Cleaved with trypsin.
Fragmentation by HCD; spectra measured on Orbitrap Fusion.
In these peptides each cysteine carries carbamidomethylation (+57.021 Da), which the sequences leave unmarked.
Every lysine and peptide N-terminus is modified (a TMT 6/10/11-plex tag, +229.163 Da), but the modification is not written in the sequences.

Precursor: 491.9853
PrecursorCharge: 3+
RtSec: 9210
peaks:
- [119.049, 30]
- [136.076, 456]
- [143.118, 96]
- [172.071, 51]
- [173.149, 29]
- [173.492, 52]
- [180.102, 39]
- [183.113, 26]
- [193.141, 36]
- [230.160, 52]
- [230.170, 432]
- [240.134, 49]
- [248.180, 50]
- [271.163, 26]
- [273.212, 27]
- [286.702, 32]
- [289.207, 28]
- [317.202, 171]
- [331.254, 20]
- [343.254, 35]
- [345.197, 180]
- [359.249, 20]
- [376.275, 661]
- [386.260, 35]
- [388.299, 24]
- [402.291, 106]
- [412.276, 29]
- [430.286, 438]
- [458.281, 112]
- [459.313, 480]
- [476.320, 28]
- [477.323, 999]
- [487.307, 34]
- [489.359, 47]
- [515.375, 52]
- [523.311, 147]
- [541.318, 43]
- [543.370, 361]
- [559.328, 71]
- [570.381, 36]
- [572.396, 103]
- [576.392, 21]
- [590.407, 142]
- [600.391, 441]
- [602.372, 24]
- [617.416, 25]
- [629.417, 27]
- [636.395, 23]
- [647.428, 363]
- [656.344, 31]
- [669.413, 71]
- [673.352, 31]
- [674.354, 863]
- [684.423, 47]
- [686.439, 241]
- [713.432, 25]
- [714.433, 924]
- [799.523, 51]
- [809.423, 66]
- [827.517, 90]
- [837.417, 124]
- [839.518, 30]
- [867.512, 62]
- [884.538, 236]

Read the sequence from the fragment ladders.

The precursor appears at m/z 491.9853 with charge 3+; its neutral mass is 1472.934 Da.

Take water plus a proton (19.018) as the start and read the y series from the C-terminus:
y1 376.275: +357.257 = K(+229.16)
y2 477.323: +101.048 = T
y3 590.407: +113.084 = L/I
y4 647.428: +57.021 = G
From: last y ion; to: whole peptide (MH+); difference: 826.51 = residues not identified by this step

b fragments, read from the N-terminus, starting with one proton (1.007):
b1 317.202: +316.195 = S with the terminal +229.16
b2 430.286: +113.084 = L/I
b3 543.370: +113.084 = L/I
b4 600.391: +57.021 = G
b5 714.433: +114.042 = N
b6 827.517: +113.084 = L/I
b7 884.538: +57.021 = G
Gap between the last b ion and the whole peptide (MH+, less water): 571.39 = residues not identified by this step

It matches SLLGNLGITK, which is 1472.933 Da by calculation. Telling L from I takes more than these masses.

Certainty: 0.99
Peak identities: y1 at 376.275, y2 at 477.323, y3 at 590.407, y4 at 647.428, b1 at 317.202, b2 at 430.286, b3 at 543.370, b4 at 600.391, b5 at 714.433, b6 at 827.517, b7 at 884.538, y1-NH3 at 359.249, y2-H2O at 459.313, y2-H2O++ at 230.160, y3-H2O at 572.396, y3-H2O++ at 286.702, y4-H2O at 629.417, b2-H2O at 412.276, b7-NH3 at 867.512, a1 at 289.207, a2 at 402.291, a3 at 515.375, a5 at 686.439, a6 at 799.523, internal-GN at 172.071, cleaved tag at 230.170